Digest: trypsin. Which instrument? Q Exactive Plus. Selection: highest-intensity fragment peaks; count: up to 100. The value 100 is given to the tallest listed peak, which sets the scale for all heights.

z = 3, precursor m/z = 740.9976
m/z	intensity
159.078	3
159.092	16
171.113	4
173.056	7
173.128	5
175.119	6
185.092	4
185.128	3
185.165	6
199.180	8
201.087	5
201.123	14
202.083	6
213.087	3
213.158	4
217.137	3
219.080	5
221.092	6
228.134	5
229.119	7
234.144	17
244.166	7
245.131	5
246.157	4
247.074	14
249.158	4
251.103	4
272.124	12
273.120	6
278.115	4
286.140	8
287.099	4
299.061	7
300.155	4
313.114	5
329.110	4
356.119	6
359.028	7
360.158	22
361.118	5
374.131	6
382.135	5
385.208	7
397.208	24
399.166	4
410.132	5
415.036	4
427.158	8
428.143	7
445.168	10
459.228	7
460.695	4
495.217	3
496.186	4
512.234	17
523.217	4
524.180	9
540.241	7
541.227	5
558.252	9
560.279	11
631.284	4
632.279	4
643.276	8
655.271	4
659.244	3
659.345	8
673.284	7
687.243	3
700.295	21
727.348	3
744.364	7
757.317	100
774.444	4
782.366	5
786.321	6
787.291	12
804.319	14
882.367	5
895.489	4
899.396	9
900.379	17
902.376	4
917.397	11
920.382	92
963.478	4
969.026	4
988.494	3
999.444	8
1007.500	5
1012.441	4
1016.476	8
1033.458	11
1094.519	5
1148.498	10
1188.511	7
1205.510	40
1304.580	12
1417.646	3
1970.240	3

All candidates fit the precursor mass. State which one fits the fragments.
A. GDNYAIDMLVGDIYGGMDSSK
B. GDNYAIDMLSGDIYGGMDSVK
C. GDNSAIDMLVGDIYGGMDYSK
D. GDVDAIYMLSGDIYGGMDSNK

(C)

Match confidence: very strong, 99%
Fragment ions: y2 = 234.144, y3 = 397.208, y4 = 512.234, y5 = 643.276, y6 = 700.295, y7 = 757.317, y8 = 920.382, y8++ = 460.695, y9 = 1033.458, y10 = 1148.498, y11 = 1205.510, y12 = 1304.580, b2 = 173.056, b3 = 287.099, b4 = 374.131, b5 = 445.168, b6 = 558.252, b7 = 673.284, b8 = 804.319, b9 = 917.397, b10 = 1016.476, b12 = 1188.511, y8-H2O = 902.376, b4-H2O = 356.119, b5-H2O = 427.158, b5-NH3 = 428.143, b6-H2O = 540.241, b6-NH3 = 541.227, b7-H2O = 655.271, b8-NH3 = 787.291, b9-H2O = 899.396, b9-NH3 = 900.379, b10-NH3 = 999.444, int. SA = 159.078, int. AI = 185.128, int. LV-CO = 185.165, int. ID-CO = 201.123, int. NS = 202.083, int. LV = 213.158, int. ML-CO = 217.137, int. DM-CO = 219.080, int. YG = 221.092, int. ID = 229.119, int. ML = 245.131, int. DM = 247.074, int. YS = 251.103, int. VGD = 272.124, int. NSA = 273.120, int. YGG = 278.115, int. GDI = 286.140, int. AID = 300.155, int. IDM = 360.158, int. GGMD = 361.118, int. LVGD = 385.208, int. DMLV = 459.228